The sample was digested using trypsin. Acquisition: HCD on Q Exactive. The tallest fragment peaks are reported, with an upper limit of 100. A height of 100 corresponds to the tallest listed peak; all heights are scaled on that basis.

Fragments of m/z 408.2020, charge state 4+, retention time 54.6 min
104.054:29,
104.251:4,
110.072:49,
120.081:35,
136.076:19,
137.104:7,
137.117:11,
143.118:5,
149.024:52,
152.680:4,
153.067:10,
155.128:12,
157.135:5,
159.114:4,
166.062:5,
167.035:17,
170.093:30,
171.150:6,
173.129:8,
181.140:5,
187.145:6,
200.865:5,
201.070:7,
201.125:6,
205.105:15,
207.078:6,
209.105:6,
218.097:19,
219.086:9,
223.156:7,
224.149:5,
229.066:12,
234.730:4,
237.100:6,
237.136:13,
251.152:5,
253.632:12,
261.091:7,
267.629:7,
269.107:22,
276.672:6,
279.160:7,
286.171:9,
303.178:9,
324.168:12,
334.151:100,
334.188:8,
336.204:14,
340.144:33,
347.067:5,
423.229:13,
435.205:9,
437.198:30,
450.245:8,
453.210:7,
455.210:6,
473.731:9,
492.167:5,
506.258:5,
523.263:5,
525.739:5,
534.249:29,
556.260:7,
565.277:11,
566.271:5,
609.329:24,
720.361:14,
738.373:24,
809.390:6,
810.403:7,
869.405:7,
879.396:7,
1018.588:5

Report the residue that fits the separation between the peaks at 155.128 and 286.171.
Measured gap 131.043 versus residue mass 131.040: a match to methionine (M).

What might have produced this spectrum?
MHAPPINMESVHMK[+8.0142]
Probability: 99%

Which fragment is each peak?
{"Imm-M": 104.054, "Imm-H": 110.072, "y1-H2O": 137.117, "y1": 155.128, "b5 2+": 267.629, "b2": 269.107, "y2": 286.171, "b6 2+": 324.168, "b3": 340.144, "y3": 423.229, "y7 2+": 435.205, "b4": 437.198, "internal-ESVH": 453.210, "internal-SVHM": 455.210, "a5": 506.258, "b5": 534.249, "y5": 609.329, "y6-H2O": 720.361, "y6": 738.373, "y7": 869.405}

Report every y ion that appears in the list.
y1, y2, y3, y5, y6 and y7.